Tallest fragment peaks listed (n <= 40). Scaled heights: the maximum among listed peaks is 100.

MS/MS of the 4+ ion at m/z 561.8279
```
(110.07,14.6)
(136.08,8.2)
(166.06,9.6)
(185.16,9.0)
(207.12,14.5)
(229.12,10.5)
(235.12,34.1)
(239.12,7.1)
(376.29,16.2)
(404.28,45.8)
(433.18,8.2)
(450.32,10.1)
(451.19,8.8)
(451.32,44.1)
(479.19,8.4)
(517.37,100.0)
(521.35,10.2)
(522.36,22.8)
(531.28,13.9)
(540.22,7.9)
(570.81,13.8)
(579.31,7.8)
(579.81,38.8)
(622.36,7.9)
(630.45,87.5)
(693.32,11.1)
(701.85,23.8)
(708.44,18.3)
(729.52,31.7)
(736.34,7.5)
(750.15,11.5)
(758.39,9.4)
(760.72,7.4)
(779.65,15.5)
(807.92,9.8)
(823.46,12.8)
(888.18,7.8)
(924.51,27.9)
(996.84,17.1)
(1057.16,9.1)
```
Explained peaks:
- immonium H, 110.07
- int PH-CO, 207.12
- int ID, 229.12
- int PH, 235.12
- a1, 376.29
- b1, 404.28
- int PHTD, 451.19
- y1, 451.32
- int DEPH, 479.19
- b2, 517.37
- y2, 522.36
- y6 2+, 531.28
- int HTDW, 540.22
- y7-H2O 2+, 570.81
- y7 2+, 579.81
- b3, 630.45
- y9 2+, 701.85
- y3, 708.44
- b4, 729.52
- y10 2+, 758.39
- y11 2+, 807.92
- y4, 823.46
- y5, 924.51
Interpretation: [+304.2071]-VLLVIDEPHTDWAK[+304.2071], probability 99%
PTMs: a TMTpro tag on the N-terminus and a TMTpro tag on K14; Molecular formula: C92[13C]14H168N20[15N]4O28; Calculated monoisotopic mass: 2243.2811 Da; Share of listed intensity explained: 79%; Backbone bonds with an ion: 12 of 13; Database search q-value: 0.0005; Source protein: Synapsin-1 (SYN1, P17600); Organism: Homo sapiens; Measured neutral mass: 2243.282 Da

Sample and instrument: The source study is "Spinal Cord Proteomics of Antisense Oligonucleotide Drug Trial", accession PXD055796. Sample origin: Homo sapiens. Experimental condition: run type: fraction series; material: spinal cord tissue; extract: high-pH reversed-phase peptide fraction; fraction: 06. Digested with trypsin. Precursors were fragmented using HCD; instrument: Orbitrap Astral.